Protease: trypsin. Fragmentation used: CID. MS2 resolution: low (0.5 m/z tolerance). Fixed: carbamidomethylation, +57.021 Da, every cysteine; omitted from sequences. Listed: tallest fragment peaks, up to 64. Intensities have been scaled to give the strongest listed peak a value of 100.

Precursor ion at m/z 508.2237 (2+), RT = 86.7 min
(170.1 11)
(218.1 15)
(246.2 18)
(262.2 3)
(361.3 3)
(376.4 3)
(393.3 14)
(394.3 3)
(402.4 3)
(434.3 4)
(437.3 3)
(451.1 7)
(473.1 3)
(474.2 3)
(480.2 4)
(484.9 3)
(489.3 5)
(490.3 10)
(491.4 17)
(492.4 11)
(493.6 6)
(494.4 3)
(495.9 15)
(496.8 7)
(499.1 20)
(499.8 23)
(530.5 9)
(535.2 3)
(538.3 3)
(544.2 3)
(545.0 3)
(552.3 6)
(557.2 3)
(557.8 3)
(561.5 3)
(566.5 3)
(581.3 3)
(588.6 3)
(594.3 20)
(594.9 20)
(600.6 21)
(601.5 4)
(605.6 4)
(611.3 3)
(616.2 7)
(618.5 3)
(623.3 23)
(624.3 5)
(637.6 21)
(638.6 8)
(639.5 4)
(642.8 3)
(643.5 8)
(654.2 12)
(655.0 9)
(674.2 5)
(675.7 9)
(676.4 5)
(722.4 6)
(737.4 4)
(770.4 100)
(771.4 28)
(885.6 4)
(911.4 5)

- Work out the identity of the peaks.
  a(2) 218.1, b(2) 246.2, y(2) 262.2, y(3) 361.3, b(3) 393.3, b(3) M+1 394.3, prec-H2O 2+ 499.1, y(5) 623.3, y(5) M+1 624.3, b(6)-NH3 737.4, y(6) 770.4, y(6) M+1 771.4

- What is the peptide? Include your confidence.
  NMFMMVDK
Certainty: 0.99

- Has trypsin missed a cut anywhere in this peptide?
  No site was missed.

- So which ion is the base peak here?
  m/z 770.4 is labelled y(6), which refers to the last 6 residues (FMMVDK), charge 1+.

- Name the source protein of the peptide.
  NAD(P)H oxidase (H2O2-forming) (A0A8W8I9Z0), residues 873 to 880; the same sequence is also encoded elsewhere (other genes: 1).